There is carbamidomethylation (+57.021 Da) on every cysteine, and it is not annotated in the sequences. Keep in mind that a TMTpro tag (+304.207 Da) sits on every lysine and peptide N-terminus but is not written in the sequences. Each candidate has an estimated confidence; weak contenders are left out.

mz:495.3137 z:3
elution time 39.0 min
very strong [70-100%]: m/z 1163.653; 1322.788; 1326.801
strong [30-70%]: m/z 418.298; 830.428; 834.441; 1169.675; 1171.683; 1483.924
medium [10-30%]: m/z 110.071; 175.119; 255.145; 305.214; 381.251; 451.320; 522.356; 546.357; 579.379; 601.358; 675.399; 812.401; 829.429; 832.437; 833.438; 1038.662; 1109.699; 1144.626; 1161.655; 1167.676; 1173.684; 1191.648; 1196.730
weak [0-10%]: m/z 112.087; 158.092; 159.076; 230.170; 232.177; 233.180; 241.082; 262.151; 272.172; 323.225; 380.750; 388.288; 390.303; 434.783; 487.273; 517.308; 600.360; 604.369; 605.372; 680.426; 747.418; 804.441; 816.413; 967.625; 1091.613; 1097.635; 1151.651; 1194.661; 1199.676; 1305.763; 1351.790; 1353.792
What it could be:
#1 KMVAASIR - 90%
Mods: only the fixed ones
Calculated monoisotopic mass: 1482.9201 Da
Precursor mass error: -0.6 ppm
Share of listed intensity explained: 14%
Cleavages seen: 7 of 7
Protein's organism: Rattus norvegicus
Neutral mass: 1482.919 Da
Residues whose order the peaks leave open: none
Peak labels: 112.087: imm. R-NH3; 158.092: y1-NH3; 175.119: y1; 305.214: intact tag; 434.783: b2²⁺; 517.308: y5; 747.418: y7; 967.625: b3; 1038.662: b4; 1109.699: b5; 1196.730: b6; 1483.924: prec

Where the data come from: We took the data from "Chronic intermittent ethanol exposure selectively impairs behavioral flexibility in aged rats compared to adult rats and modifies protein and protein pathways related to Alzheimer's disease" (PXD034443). Source species: Rattus norvegicus. Protease: trypsin. Acquired on Q Exactive HF.